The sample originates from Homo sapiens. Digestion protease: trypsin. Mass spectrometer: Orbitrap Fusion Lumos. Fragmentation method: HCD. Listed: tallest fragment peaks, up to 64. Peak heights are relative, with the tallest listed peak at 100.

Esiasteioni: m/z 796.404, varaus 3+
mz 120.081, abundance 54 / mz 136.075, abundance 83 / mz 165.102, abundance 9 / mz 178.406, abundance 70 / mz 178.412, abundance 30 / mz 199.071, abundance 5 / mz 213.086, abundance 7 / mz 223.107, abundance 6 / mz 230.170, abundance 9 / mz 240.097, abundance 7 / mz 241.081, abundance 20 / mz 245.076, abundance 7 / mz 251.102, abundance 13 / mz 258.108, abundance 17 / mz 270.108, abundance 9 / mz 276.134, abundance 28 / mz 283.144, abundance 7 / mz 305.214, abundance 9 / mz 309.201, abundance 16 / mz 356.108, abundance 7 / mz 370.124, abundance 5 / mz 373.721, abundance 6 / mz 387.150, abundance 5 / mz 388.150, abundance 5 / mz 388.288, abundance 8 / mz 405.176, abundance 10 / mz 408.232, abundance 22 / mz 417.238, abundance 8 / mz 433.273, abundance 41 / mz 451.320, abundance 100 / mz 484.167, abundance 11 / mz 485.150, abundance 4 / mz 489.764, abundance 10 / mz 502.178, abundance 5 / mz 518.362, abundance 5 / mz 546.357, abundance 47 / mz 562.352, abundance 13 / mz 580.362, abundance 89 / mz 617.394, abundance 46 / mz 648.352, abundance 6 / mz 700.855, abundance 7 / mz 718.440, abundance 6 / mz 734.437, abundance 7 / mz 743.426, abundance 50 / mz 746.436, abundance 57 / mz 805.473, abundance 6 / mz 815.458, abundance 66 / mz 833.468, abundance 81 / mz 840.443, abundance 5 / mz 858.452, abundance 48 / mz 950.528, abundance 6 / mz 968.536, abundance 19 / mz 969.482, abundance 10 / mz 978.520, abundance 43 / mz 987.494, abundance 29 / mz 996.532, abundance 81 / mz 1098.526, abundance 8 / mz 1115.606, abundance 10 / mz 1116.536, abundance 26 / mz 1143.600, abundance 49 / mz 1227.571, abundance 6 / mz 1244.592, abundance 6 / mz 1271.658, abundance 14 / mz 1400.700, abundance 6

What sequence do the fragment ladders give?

In neutral form, the 3+ precursor at m/z 796.404 has a mass of 2386.190 Da.

y ladder from the C-terminus, baseline water + proton = 19.018:
y1 451.320: +432.302 = K(+304.21)
y2 580.362: +129.042 = E
y3 743.426: +163.064 = Y
y4 858.452: +115.026 = D
y5 987.494: +129.042 = E
y6 1116.536: +129.042 = E
y7 1244.592: +128.056 = Q
Subtracting the last y ion from MH+: 1142.61 = a gap that this step does not resolve

Reading the b ions from the N-terminus, with a proton (1.007) as the start:
b1 433.273: +432.266 = Q with the terminal +304.21
b2 546.357: +113.084 = L/I
b3 617.394: +71.037 = A
b4 746.436: +129.042 = E
b5 833.468: +87.032 = S
b6 996.532: +163.064 = Y
b7 1143.600: +147.068 = F
b8 1271.658: +128.058 = Q
b9 1400.700: +129.042 = E

The peptide comes out as (tmtpro)-QIAESYFQEEDYEK(tmtpro), calculated mass 2386.183 Da. Telling L from I takes more than these masses.

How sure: firm
Ions assigned:
y1 451.320
y2 580.362
imm. Y 136.075
b6 996.532
b5 833.468
b5-H2O 815.458
b4 746.436
imm. F 120.081
y3 743.426
b7 1143.600
y4 858.452
b2 546.357
b3 617.394
b6-H2O 978.520
b1 433.273
y5 987.494
int FQ 276.134
y6 1116.536
a6 968.536
int QE 258.108
b8 1271.658
int SY 251.102
y2-H2O 562.352
int FQE 405.176
a7 1115.606
y5-H2O 969.482
intact tag 305.214
y6-H2O 1098.526
int ED 245.076
int QE-H2O 240.097
int SY-CO 223.107
y7 1244.592
y7-NH3 1227.571
a5 805.473
b9 1400.700
a4 718.440
int QEED 502.178
a2 518.362
int QEE 387.150
y4-H2O 840.443